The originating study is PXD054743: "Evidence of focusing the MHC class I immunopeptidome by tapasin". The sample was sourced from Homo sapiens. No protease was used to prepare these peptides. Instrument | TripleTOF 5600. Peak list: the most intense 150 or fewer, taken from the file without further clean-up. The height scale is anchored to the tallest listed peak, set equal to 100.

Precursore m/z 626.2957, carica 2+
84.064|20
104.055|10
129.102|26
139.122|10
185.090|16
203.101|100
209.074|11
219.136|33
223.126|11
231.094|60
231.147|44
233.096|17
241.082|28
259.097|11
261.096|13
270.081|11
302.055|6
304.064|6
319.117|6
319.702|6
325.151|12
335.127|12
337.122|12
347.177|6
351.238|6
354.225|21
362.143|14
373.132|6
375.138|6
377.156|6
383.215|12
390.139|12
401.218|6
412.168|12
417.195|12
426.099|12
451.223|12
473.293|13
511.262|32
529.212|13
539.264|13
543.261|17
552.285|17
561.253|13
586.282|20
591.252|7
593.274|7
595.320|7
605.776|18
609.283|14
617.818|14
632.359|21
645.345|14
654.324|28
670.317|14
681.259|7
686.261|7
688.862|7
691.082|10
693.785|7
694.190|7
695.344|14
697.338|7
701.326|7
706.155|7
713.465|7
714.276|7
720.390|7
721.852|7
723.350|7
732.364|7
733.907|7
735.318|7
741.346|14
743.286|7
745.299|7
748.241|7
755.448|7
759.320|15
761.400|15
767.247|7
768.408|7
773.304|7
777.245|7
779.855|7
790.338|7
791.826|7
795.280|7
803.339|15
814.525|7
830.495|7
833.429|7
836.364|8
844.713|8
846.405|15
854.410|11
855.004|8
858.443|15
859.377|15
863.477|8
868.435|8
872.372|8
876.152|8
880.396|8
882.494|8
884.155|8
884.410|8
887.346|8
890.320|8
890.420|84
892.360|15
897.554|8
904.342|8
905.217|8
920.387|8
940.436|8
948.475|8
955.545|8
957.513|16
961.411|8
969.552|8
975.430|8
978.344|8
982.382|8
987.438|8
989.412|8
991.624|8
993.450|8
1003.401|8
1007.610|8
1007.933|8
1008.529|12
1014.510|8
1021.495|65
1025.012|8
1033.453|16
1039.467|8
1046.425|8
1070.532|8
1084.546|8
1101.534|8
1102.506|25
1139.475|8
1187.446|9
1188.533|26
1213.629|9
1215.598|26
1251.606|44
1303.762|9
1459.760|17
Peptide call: TEMEEGKDLSL
Certainty: probable, 95%
Runners-up: none close
Modifications: none | Chemical formula: C51H86N12O22S | Bonds covered: 6 of 10 | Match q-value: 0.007 | Protein: Zinc finger protein 507 (ZNF507, Q8TCN5) | Protein positions: 418-428 | Protein's organism: Homo sapiens | Order not shown by the fragments: T1-E2, G6-D8, S10-L11
Assigned peaks:
imm. M: 104.055
a2: 203.101
y2: 219.136
b2: 231.094
b3: 362.143
y6: 632.359
y7: 761.400
b8: 920.387
y9: 1021.495
b9: 1033.453